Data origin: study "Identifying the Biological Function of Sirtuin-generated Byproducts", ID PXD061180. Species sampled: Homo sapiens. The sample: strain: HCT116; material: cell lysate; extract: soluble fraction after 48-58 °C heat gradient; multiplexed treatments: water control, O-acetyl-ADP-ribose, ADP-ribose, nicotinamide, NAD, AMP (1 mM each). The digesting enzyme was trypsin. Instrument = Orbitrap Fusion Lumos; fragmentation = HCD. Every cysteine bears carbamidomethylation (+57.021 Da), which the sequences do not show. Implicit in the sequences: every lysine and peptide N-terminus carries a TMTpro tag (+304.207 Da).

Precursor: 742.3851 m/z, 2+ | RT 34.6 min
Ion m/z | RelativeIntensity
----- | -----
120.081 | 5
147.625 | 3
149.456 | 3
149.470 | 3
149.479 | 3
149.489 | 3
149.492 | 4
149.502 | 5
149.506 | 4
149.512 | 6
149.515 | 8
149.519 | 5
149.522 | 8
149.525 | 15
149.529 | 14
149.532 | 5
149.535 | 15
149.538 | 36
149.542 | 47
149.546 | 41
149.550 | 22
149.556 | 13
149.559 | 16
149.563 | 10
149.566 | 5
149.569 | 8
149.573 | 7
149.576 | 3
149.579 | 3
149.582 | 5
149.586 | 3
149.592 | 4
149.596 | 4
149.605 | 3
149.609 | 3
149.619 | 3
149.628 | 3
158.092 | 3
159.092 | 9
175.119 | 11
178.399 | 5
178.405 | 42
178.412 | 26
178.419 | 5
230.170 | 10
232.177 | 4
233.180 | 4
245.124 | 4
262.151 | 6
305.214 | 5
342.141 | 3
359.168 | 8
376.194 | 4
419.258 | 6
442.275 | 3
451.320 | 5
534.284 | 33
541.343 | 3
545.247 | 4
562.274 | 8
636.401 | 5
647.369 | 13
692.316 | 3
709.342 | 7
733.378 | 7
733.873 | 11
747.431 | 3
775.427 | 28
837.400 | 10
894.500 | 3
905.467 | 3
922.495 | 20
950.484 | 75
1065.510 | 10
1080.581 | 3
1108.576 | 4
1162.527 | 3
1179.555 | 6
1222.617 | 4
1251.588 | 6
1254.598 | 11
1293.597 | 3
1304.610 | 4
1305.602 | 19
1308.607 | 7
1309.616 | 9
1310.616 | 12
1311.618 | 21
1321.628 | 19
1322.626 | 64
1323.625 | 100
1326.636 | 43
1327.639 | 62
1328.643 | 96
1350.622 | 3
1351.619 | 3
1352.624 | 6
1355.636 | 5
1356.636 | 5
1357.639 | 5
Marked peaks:
- 175.119: y1
- 262.151: y2
- 376.194: y3
- 562.274: y4
- 709.342: y5
- 837.400: y6
- 950.484: y7
- 1065.510: y8
- 419.258: b1
- 534.284: b2
- 647.369: b3
- 775.427: b4
- 922.495: b5
- 1108.576: b6
- 1222.617: b7
- 158.092: y1-17
- 245.124: y2-17
- 359.168: y3-17
- 545.247: y4-17
- 692.316: y5-17
- 905.467: b5-17
- 747.431: a4
- 894.500: a5
- 1080.581: a6
- 733.378: prec-18(2+)
- 733.873: prec-17(2+)
- 120.081: immonium F
- 159.092: immonium W
- 305.214: tag ion
Likeliest peptide: NDIQFWNSR
Assignment confidence: very strong
Error: +1.1 ppm | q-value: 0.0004 | Protein match: Putative lipid scramblase CLPTM1 (CLPTM1, O96005) | Species: Homo sapiens | Neutral mass: 1482.756 Da | Residues whose order the peaks leave open: none